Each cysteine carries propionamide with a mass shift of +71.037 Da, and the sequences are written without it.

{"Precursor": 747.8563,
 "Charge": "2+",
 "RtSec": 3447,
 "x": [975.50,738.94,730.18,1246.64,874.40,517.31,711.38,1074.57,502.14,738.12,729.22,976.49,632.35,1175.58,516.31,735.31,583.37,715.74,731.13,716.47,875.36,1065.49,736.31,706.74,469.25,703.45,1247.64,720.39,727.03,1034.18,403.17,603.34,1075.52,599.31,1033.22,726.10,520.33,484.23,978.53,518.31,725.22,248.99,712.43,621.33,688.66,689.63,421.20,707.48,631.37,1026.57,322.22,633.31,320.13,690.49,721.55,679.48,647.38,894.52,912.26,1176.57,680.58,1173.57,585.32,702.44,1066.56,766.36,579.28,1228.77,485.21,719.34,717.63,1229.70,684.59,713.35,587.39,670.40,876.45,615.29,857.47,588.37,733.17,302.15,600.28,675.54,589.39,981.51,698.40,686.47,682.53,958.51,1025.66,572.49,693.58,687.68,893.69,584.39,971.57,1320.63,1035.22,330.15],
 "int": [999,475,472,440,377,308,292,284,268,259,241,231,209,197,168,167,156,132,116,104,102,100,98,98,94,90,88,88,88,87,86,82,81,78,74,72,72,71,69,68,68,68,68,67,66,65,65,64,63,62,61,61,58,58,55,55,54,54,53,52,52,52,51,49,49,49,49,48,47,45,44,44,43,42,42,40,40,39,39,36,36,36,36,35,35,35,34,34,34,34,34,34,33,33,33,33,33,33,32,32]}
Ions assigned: 322.22: y2 +FR | 469.25: y3 +F | 583.37: y4 +N | 711.38: y5 +Q | 874.40: y6 +Y | 975.50: y7 +T | 1074.57: y8 +V | 1175.58: y9 +T | 1246.64: y10 +A | 320.13: b3 +TM[+15.9949]A | 421.20: b4 +T | 520.33: b5 +V | 621.33: b6 +T | 1026.57: b9 +YQN | 1173.57: b10 +F | 1320.63: b11 +F | 857.47: y6-NH3 | 958.51: y7-NH3 | 302.15: b3-H2O | 403.17: b4-H2O | 502.14: b5-H2O | 603.34: b6-H2O | 766.36: b7-H2O | 738.94: p-H2O^2 | 584.39: y4 M+1 | 712.43: y5 M+1 | 875.36: y6 M+1 | 976.49: y7 M+1 | 1075.52: y8 M+1 | 1176.57: y9 M+1 | 1247.64: y10 M+1
Likeliest peptide: TM[+15.9949]ATVTYQNFFR
Assignment confidence: confident
Modifications: oxidation on M2
Chemical formula: C67H99N17O20S
Calculated mass: 1493.6973 Da
Error: +0.5 ppm
Share of listed intensity explained: 48%
Cleavages seen: 10 of 11
Protein: Protein translocase subunit SecA 2 (secA2, Q183M9)
Taxon: Clostridioides difficile
Measured neutral mass: 1493.698 Da

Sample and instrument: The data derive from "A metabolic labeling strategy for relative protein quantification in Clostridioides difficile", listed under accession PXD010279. The sample under study is from Clostridioides difficile 630. Sample details: strain: 630Δerm; material: cells; extract: cytosolic protein fraction; medium: brain heart infusion (BHI) complex medium; time: late exponential phase; internal standard: 15N-labelled cells grown on 15N-CDCM. Peptides were generated by digestion with trypsin. The instrument in this experiment was LTQ Orbitrap Velos; ions were fragmented by CID. Low-resolution MS/MS; allow 0.5 m/z on fragment masses.